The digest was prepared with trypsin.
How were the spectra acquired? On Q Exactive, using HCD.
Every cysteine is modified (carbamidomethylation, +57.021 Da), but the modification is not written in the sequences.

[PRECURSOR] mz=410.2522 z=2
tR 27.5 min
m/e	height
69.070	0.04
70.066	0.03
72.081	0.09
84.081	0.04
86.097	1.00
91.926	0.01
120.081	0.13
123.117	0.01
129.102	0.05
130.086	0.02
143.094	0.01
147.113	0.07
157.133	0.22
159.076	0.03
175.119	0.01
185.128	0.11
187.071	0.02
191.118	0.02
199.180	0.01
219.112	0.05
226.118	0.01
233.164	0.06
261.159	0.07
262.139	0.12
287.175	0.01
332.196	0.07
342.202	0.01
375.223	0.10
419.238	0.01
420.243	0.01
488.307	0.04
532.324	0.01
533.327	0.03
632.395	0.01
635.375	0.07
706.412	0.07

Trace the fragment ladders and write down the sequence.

Precursor neutral mass is 818.490 Da (m/z 410.2522, charge state 2+).

For the y series, read from the C-terminus and start from water plus a proton (19.018):
y1 147.113: +128.095 = K
y2 262.139: +115.026 = D
y3 375.223: +113.084 = L/I
y4 488.307: +113.084 = L/I
y5 635.375: +147.068 = F
y6 706.412: +71.037 = A
Delta (MH+ - last y): 113.09 = L/I

The b-ion series, read from the N-terminus, with a start of 1.007 (one proton):
b2 185.128: +184.121 = maybe A + L/I; order not shown
b3 332.196: +147.068 = F

Match: IAFLLDK, calculated mass 818.490 Da. The steps do not tell L from I, so the letters chosen there are not shown by the ladders.

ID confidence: very high, 98%
Interpreted peaks:
- imm(L/I), 86.097
- a2, 157.133
- imm(F), 120.081
- y2, 262.139
- b2, 185.128
- y3, 375.223
- y1, 147.113
- y5, 635.375
- FL internal, 261.159
- y6, 706.412
- b3, 332.196
- FL-CO internal, 233.164
- AF internal, 219.112
- y1-H2O, 129.102
- y4, 488.307
- imm(K-NH3), 84.081
- y1-NH3, 130.086
- AF-CO internal, 191.118
- LLD internal, 342.202